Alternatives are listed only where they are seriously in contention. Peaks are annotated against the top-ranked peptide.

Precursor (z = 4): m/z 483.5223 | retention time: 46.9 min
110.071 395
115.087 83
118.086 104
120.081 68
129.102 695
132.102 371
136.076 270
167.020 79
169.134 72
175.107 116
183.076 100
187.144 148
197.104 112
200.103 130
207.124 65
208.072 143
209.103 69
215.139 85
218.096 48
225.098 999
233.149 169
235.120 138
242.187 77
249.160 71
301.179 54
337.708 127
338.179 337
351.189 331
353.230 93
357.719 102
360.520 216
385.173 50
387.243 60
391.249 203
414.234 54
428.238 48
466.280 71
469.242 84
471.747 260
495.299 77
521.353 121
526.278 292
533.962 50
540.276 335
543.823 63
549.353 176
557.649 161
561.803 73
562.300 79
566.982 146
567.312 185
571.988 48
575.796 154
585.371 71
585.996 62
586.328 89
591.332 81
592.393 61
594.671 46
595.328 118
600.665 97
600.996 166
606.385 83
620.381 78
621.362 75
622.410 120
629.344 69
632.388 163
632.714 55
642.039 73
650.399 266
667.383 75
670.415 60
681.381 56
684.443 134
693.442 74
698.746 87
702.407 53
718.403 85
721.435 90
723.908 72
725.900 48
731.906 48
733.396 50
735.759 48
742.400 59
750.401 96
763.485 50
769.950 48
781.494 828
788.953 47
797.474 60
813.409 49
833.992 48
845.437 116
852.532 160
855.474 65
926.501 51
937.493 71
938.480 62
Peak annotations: 110.071 (immonium H), 132.102 (y1), 136.076 (immonium Y), 197.104 (a2), 207.124 (int PH-CO), 209.103 (int HA), 215.139 (y2-H2O), 225.098 (b2), 233.149 (y2), 235.120 (int PH), 242.187 (int IK), 338.179 (b3), 353.230 (int PVR), 360.520 (b9+++), 391.249 (y7++), 466.280 (b4), 471.747 (b8++), 495.299 (y9++), 533.962 (b14+++), 540.276 (b9++), 543.823 (y10++), 549.353 (int PVRPV), 566.982 (b15+++), 567.312 (b15+++ M+1), 575.796 (b10++), 585.371 (y5), 586.328 (y11-H2O++), 595.328 (y11++), 600.665 (b16+++), 600.996 (b16+++ M+1), 629.344 (b5), 650.399 (int PVRPVT), 684.443 (y6), 733.396 (y13++), 763.485 (y7-H2O), 781.494 (y7), 845.437 (b7), 852.532 (y8)
Potential peptides:
#1 SHIKYICPHAPVRPVTL, 99%
Calculated monoisotopic mass: 1930.0611 Da
Explained intensity: 55%
From protein: Acyl-protein thioesterase 1 (LYPLA1, O75608)
Location: 47-63
Measured neutral mass: 1930.060 Da

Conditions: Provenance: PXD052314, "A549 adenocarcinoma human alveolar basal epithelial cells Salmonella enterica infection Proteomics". The study's record names Escherichia coli and Homo sapiens. The sample: strain: A549; material: cells. Protease: none. Acquired on Orbitrap Exploris 480 with HCD.